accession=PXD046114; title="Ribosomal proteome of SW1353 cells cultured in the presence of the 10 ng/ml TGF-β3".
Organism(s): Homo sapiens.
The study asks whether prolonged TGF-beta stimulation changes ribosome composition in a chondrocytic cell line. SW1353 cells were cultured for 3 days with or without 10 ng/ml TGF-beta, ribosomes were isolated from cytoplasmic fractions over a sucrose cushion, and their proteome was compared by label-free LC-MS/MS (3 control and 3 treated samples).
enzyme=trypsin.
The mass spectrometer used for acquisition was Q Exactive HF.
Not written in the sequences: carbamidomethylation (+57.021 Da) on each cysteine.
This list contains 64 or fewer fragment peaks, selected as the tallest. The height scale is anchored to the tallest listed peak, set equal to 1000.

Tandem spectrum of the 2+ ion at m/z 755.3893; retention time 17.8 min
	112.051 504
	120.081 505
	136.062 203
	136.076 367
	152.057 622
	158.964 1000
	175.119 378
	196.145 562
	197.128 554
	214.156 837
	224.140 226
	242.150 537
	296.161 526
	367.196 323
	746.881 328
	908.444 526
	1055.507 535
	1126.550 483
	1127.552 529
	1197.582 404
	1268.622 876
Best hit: QLAAAFQEEFTVR
Conf.: near certain
Not ruled out: n/a
Error: +1.1 ppm
Share of listed intensity explained: 65%
Cleavages seen: 6 of 12
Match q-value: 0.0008
Precursor neutral mass: 1508.764 Da
Stretches of unproven order: Q1-L2, Q7-V12
Fragment ions: y(1) at 175.119; y(7) at 908.444; y(8) at 1055.507; y(9) at 1126.550; y(10) at 1197.582; y(11) at 1268.622; b(2) at 242.150; b(2)-H2O at 224.140; b(3)-NH3 at 296.161; b(4)-NH3 at 367.196; a(2) at 214.156; precursor-NH3(2+) at 746.881; imm(F) at 120.081; y(9) isotope at 1127.552